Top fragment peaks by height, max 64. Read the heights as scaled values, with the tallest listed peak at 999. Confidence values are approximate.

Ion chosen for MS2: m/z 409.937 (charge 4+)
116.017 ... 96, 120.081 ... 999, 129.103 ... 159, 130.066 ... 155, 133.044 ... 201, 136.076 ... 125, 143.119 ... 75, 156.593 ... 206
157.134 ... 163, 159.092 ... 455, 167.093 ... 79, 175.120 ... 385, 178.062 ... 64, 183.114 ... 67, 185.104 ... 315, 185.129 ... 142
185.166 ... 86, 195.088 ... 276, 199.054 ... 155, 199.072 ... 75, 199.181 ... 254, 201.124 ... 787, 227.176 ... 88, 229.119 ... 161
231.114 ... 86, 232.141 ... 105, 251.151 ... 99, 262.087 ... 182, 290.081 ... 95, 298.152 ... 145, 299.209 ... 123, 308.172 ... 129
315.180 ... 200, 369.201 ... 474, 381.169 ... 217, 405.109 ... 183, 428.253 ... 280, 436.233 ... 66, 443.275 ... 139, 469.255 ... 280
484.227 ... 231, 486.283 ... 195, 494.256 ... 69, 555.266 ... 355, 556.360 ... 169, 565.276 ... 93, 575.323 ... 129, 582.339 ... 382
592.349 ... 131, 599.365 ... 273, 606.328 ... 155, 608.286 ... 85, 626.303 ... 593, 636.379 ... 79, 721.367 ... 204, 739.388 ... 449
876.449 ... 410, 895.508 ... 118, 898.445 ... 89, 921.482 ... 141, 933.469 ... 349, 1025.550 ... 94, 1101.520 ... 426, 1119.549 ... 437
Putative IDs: {"C[+57.0215]EDIWGHLAADGHR": "99%"}
Mods: carbamidomethylation on C1 | Theoretical neutral mass: 1635.7212 Da | Share of listed intensity explained: 53% | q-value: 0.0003 | Protein match: ATP-dependent RNA helicase RhlB (rhlB, A0AB37VP67) | Protein positions: 269-282 | Taxon: Enterobacter cloacae | Observed mass: 1635.719 Da | Order not shown by the fragments: C1-E2
Identified fragments:
175.12	y1
156.59	y2++
369.20	y3
185.10	y3++
484.23	y4
555.27	y5
626.30	y6
739.39	y7
876.45	y8
933.47	y9
1119.55	y10
290.08	b2
405.11	b3
133.04	a1
262.09	a2
157.13	int LA-CO
167.09	int GH-CO
185.13	int LA
195.09	int GH
201.12	int DI-CO
229.12	int DI
251.15	int HL
308.17	int GHL
381.17	int WGH
494.26	int IWGH
159.09	W immonium

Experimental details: Sample from Enterobacter cloacae. The sample: strain: ATCC 23355; material: cell lysate; extract: streptavidin enrichment of click-labelled proteins. Cleavage enzyme: trypsin. MS/MS acquired on Q Exactive Plus. Multiply charged fragments may be listed at their singly charged m/z, since the data were charge-deconvoluted.